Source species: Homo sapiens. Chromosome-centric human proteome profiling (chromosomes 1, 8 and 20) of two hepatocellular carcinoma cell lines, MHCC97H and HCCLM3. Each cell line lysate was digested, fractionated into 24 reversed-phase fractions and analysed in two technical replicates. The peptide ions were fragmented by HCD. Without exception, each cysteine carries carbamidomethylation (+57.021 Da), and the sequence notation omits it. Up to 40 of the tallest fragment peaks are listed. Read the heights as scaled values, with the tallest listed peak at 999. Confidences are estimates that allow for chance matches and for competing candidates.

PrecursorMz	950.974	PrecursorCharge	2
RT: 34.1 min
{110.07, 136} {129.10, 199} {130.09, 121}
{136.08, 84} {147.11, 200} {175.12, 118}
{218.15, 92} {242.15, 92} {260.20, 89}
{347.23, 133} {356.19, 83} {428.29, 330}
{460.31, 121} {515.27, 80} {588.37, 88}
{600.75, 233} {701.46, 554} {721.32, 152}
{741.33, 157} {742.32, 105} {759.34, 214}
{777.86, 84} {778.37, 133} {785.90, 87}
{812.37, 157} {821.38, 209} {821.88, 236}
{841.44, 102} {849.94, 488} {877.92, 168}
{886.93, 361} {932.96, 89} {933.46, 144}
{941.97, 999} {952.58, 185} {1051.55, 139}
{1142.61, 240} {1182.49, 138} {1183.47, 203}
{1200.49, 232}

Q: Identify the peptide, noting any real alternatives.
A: SDRREDYYDIQLSIK 0.99

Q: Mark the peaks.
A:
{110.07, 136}[?] {129.10, 199}[y(1)-H2O] {130.09, 121}[y(1)-NH3]
{136.08, 84}[imm(Y)] {147.11, 200}[y(1)] {175.12, 118}[?]
{218.15, 92}[?] {242.15, 92}[internal-IQ] {260.20, 89}[y(2)]
{347.23, 133}[y(3)] {356.19, 83}[?] {428.29, 330}[?]
{460.31, 121}[y(4)] {515.27, 80}[b(4)] {588.37, 88}[y(5)]
{600.75, 233}[b(9)²⁺] {701.46, 554}[y(6)] {721.32, 152}[b(11)²⁺]
{741.33, 157}[b(6)-H2O] {742.32, 105}[?] {759.34, 214}[b(6)]
{777.86, 84}[b(12)²⁺] {778.37, 133}[b(12)²⁺+i] {785.90, 87}[?]
{812.37, 157}[b(13)-H2O²⁺] {821.38, 209}[b(13)²⁺] {821.88, 236}[b(13)²⁺+i]
{841.44, 102}[y(13)-NH3²⁺] {849.94, 488}[y(13)²⁺] {877.92, 168}[b(14)²⁺]
{886.93, 361}[?] {932.96, 89}[?] {933.46, 144}[?]
{941.97, 999}[precursor-H2O²⁺] {952.58, 185}[?] {1051.55, 139}[?]
{1142.61, 240}[y(9)] {1182.49, 138}[b(9)-H2O] {1183.47, 203}[b(9)-NH3]
{1200.49, 232}[b(9)]

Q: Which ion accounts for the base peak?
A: m/z 941.97 is due to precursor-H2O²⁺, that is, the whole peptide after loss of water.

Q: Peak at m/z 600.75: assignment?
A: That peak, m/z 600.75, is b(9)²⁺: the first 9 residues (SDRREDYYD), charge 2+.